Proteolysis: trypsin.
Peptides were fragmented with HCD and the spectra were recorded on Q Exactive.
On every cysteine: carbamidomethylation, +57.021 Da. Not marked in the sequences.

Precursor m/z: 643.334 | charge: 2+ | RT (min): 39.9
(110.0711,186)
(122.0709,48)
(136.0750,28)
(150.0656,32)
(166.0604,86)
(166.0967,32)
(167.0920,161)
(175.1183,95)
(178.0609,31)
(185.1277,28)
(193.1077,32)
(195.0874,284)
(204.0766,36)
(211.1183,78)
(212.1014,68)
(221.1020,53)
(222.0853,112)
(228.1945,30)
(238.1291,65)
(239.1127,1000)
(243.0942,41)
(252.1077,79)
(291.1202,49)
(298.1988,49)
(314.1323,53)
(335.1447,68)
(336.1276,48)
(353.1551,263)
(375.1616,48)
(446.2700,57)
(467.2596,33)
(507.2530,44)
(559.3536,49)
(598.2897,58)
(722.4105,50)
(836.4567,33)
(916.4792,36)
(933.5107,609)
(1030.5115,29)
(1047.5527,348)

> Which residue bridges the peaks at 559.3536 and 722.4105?
gap=163.0569; residue=tyrosine (Y); residue mass=163.0633

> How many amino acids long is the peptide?
11 residues in total.

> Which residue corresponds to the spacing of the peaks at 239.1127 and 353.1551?
Gap: 114.0424 | Match: asparagine (N) | Residue mass: 114.0429

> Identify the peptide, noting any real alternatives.
THNPNYLTAVR
Reliability: near certain

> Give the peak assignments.
y1 at 175.1183, y4 at 446.2700, y5 at 559.3536, y6 at 722.4105, y7 at 836.4567, y8 at 933.5107, y8++ at 467.2596, y9 at 1047.5527, b2 at 239.1127, b3 at 353.1551, y8-NH3 at 916.4792, b2-H2O at 221.1020, b3-H2O at 335.1447, b3-NH3 at 336.1276, a2 at 211.1183, internal NP at 212.1014, internal HN at 252.1077, internal PNY at 375.1616, immonium H at 110.0711, immonium Y at 136.0750

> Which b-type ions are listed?
b2 and b3.

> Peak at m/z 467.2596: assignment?
m/z 467.2596 is due to y8++, that is, the last 8 residues (PNYLTAVR), charge 2+.

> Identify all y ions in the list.
y1, y4, y5, y6, y7, y8 and y9.